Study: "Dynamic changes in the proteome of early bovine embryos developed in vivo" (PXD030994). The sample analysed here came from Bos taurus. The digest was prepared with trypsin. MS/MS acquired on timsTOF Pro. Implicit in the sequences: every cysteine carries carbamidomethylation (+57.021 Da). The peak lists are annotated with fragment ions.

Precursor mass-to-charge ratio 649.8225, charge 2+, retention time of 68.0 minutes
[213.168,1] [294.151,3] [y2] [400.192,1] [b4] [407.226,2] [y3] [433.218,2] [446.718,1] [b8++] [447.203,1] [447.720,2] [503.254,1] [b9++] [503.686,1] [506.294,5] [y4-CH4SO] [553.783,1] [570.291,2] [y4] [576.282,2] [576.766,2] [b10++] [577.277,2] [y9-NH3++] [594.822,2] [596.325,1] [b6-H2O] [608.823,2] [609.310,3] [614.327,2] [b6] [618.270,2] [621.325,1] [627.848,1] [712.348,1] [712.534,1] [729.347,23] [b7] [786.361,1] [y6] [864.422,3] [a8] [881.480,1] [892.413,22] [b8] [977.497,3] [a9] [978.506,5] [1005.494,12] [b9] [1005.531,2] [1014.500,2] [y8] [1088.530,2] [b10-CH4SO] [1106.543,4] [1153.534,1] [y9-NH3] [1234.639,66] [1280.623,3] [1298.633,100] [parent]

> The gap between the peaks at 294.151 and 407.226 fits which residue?
Taking the difference yields 113.075, in agreement with leucine or isoleucine (L/I), residue mass 113.084.

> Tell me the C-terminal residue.
It is lysine (K).

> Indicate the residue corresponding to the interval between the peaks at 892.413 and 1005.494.
The spacing of 113.081 matches leucine or isoleucine (L/I), whose residue mass is 113.084.

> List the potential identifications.
AGRDLTDYLM[+15.9949]K
P(correct): 99%

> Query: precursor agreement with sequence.
The mass error is -2.5 ppm, as the calculated m/z is 649.8241.

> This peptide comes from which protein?
Actin, cytoplasmic 2 (ACTG1, P63258), residues 181 to 191 (not unique: other genes encoding it, 7).

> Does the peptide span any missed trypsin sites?
Yes: after R3 (1 in all).